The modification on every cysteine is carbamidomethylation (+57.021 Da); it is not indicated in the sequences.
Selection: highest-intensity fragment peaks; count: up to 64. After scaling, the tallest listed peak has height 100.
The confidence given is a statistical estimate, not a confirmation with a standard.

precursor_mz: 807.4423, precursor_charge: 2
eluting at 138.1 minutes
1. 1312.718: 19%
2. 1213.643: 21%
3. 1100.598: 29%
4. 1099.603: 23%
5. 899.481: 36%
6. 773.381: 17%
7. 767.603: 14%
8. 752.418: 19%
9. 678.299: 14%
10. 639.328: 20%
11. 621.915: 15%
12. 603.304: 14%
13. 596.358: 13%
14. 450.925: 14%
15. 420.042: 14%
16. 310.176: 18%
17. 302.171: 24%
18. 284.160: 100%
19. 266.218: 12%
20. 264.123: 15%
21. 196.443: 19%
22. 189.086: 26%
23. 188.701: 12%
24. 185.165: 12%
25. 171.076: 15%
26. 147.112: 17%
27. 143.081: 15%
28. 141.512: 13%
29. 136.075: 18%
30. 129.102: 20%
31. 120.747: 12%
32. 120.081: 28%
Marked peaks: 147.11 is y1 +K, 310.18 is y2 +Y, 639.33 is y5 +TDL, 752.42 is y6 +L, 899.48 is y7 +F, 1099.60 is y9 +SL, 1213.64 is y10 +N, 1312.72 is y11 +V, 189.09 is b2 +ST, 302.17 is b3 +L, 129.10 is y1-18, 171.08 is b2-18, 284.16 is b3-18, 120.08 is immonium F, 136.08 is immonium Y, 1100.60 is y9+i
Rank 1: STLVNSLFLTDLYK [favoured]; else STLVNSLFLTDIYK [outside chance]
These differ only by I and L, which have the same mass.
Measured neutral mass: 1612.870 Da

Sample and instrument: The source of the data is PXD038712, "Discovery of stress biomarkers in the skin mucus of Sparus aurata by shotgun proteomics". Organism: Sparus aurata. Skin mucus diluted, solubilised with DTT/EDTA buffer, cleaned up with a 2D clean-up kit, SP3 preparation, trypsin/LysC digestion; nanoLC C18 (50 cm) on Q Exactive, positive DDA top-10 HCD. Sample conditions: material: skin mucus; treatment: hypoxia. The proteins had been digested by trypsin. MS instrument: Q Exactive.